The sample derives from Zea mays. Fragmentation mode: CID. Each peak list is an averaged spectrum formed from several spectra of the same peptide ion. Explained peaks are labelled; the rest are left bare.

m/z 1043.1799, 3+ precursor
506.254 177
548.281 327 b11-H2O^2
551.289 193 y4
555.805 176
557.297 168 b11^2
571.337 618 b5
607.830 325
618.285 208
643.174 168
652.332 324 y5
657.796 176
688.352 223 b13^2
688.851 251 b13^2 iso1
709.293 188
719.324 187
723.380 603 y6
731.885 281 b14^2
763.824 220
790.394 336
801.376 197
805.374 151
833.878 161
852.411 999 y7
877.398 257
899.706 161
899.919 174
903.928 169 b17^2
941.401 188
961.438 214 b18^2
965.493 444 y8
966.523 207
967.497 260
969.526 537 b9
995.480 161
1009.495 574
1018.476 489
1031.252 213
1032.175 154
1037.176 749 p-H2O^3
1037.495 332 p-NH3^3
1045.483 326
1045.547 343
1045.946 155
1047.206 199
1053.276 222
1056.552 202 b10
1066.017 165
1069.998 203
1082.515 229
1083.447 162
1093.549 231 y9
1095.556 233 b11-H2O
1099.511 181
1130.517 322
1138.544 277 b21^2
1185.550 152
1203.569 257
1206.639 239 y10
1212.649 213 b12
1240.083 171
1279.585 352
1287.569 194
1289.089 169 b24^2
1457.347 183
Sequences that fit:
* KLESLPAMVSGVYSDDNN(deam)LQLEATTQFR (0.80)
* KLESLPAMVSGVYSDDN(deam)NLQLEATTQFR (0.20)
Same sequence; the site is what is uncertain.